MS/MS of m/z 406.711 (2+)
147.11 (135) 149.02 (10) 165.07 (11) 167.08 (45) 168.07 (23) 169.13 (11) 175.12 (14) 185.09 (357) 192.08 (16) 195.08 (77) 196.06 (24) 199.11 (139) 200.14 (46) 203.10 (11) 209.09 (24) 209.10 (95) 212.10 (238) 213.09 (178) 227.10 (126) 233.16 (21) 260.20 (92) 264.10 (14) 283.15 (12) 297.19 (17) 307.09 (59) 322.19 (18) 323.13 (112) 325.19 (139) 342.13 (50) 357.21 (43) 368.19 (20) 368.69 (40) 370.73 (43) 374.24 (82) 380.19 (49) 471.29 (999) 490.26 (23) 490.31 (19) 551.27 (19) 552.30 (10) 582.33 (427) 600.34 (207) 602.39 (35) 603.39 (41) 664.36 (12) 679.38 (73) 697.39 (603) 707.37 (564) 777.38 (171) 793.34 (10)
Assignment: DPEPNIK
Probability correct: 99%
Alternatives: none
Molecular formula: C35H57N9O13
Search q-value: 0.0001
Taxon: Mus musculus
Precursor neutral mass: 811.407 Da
Annotation:
* 147.11 = y1
* 185.09 = a2
* 195.08 = b2-18
* 199.11 = internal PE-28
* 209.09 = internal PE-18
* 212.10 = internal PN
* 213.09 = b2
* 227.10 = internal PE
* 260.20 = y2
* 325.19 = internal PNI
* 342.13 = b3
* 357.21 = y3-17
* 374.24 = y3
* 471.29 = y4
* 582.33 = y5-18
* 600.34 = y5
* 679.38 = y6-18
* 697.39 = y6

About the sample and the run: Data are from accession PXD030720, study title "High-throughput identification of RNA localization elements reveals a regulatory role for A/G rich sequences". The sample analysed here came from Mus musculus. The study identifies RNA sequence elements in mouse 3′ UTRs that direct transcripts to neurites, using a massively parallel reporter assay in neuronal cell lines. Proteins binding the identified localization elements were found by pull-down with desthiobiotinylated RNA probes from lysates of differentiated CAD or N2a cells, followed by LC-MS/MS. Experimental condition: material: RNA pull-down eluate from differentiated neuronal cell lysate; extract: desthiobiotinylated RNA affinity purification. The digestion used trypsin. Instrument used: Q Exactive HF. Where isotope peaks gave a fragment's charge, it was converted to its singly charged m/z.